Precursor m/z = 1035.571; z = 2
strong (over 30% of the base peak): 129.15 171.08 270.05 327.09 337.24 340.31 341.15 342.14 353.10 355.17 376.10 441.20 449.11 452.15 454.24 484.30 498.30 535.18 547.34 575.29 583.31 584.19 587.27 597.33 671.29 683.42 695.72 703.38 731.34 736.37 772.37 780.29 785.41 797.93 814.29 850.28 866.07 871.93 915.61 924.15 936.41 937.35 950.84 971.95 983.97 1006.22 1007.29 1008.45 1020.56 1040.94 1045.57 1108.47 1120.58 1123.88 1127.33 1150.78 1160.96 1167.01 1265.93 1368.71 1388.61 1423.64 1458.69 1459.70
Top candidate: LKLEVVVEDDQVQTVIDK (0.90)
Mods: none; Elemental formula: C91H156N22O32; Theoretical neutral mass: 2069.1256 Da; Precursor neutral mass: 2069.127 Da
Peak labels: y5 (575.29), y6 +Q (703.38), y9 +DQV (1045.57), y12 +VED (1388.61), b3 +LKL (355.17), b4 +E (484.30), b5 +V (583.31), y1-18 (129.15), b3-18 (337.24), a3 (327.09)

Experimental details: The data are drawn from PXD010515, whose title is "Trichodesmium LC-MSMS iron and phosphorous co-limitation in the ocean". The sample analysed here came from Trichodesmium erythraeum IMS101. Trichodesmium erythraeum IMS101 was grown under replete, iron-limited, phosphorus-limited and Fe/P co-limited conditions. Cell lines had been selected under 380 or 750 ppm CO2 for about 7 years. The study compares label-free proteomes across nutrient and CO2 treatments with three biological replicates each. Sample conditions: strain: IMS101. Proteolysis: trypsin. The experiment used Orbitrap Fusion as its mass spectrometer. The fragment scans are low resolution (about ±0.5 m/z).